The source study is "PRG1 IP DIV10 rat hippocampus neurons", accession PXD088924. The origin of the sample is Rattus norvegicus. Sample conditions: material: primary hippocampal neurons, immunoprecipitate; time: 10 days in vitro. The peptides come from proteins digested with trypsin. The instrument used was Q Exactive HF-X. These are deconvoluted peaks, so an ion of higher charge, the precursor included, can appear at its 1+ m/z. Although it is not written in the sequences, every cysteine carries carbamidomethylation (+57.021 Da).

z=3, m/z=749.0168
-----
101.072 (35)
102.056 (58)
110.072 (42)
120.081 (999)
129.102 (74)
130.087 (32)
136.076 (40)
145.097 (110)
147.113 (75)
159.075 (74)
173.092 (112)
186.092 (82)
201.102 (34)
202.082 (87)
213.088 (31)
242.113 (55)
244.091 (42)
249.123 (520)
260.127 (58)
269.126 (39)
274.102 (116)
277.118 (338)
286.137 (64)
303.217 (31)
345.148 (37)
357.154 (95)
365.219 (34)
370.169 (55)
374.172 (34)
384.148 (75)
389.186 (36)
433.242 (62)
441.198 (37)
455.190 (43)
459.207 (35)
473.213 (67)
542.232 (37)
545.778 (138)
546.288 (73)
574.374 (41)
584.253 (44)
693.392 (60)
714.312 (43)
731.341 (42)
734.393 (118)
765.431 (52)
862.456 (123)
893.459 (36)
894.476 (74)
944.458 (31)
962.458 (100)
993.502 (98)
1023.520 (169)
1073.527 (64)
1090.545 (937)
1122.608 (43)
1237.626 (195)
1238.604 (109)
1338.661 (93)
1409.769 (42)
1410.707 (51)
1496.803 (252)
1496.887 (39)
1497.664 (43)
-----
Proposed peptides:
1) FETGDAGASATFPMQCSALRK: 0.99
Molecular formula: C95H149N27O32S2
Calculated mass: 2244.0303 Da
Mass error: -0.8 ppm
Share of listed intensity explained: 64%
Bond coverage: 10 of 20
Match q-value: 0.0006
Source protein: Eukaryotic translation initiation factor 5A-1 (Eif5a, Q3T1J1)
Organism: Rattus norvegicus
Specificity: one end was not made by the enzyme
Residues the ladder does not order: F1-E2, T3-A10, S17-L19
Ion assignments:
120.081  F immonium
1090.545  y9
249.123  a2
277.118  b2
1237.626  y10
545.778  y9^2
862.456  y7
734.393  y6
274.102  int TGD
173.092  int AT
145.097  int AT-28
993.502  y8
1338.661  y11
147.113  y1
129.102  y1-18
159.075  int TG
1073.527  y9-17
102.056  E immonium
244.091  int GDA
574.374  y5
101.072  Q immonium
130.087  y1-17
303.217  y2